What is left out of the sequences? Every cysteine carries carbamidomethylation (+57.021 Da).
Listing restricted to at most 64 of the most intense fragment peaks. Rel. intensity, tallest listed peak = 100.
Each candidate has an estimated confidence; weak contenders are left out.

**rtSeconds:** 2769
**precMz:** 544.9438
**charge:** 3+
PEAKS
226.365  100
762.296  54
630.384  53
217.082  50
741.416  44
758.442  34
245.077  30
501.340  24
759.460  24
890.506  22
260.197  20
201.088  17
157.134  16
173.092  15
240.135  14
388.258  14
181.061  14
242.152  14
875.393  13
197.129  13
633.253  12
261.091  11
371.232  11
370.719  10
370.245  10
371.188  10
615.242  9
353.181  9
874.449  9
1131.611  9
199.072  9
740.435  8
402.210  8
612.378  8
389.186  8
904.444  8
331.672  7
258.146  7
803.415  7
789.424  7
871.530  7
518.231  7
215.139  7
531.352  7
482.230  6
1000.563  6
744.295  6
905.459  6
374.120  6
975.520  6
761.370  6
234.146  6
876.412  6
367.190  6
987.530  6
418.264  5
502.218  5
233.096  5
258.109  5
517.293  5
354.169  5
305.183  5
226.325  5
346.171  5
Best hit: DEEKMELQEIQLK
Certainty: low, 50%
Other possibilities: DEEKMEIQEIQLK (low, 50%)
Leucine and isoleucine cannot be told apart here.
Measured neutral mass: 1631.810 Da
Peak labels (first sequence):
217.082	a_2
233.096	int ME-28
240.135	int EK-18
242.152	int LQ
245.077	b_2
258.109	int QE
258.146	int EK
260.197	y_2
261.091	int ME
370.245	y_3-18
370.719	y_6-18^2
371.232	y_3-17
374.120	b_3
388.258	y_3
389.186	int EKM
501.340	y_4
502.218	b_4
518.231	int EEKM
612.378	y_5-18
615.242	b_5-18
630.384	y_5
633.253	b_5
740.435	y_6-18
741.416	y_6-17
744.295	b_6-18
758.442	y_6
762.296	b_6
871.530	y_7
875.393	b_7
1000.563	y_8
1131.611	y_9
Likely interfering peptide: AEMEVLLASK (2+, m/z 545.79): b_2 201.088, y_2 234.146, y_3 305.183, y_4 418.264, y_5 531.352, y_7 759.460, y_8 890.506

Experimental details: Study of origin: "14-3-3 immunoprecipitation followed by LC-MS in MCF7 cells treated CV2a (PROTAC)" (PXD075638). Biological source: Homo sapiens. Pan-14-3-3 antibody immunoprecipitation from 1 mg lysate on protein A/G magnetic beads, on-bead trypsin digestion, C18 desalting; nanoLC C18 50 cm, 68 min gradient, Orbitrap Exploris 480, DDA HCD positive mode. Experimental condition: strain: MCF7; material: cells; extract: pan-14-3-3 immunoprecipitation. Digest: trypsin. The instrument in this experiment was Orbitrap Exploris 480; ions were fragmented by HCD.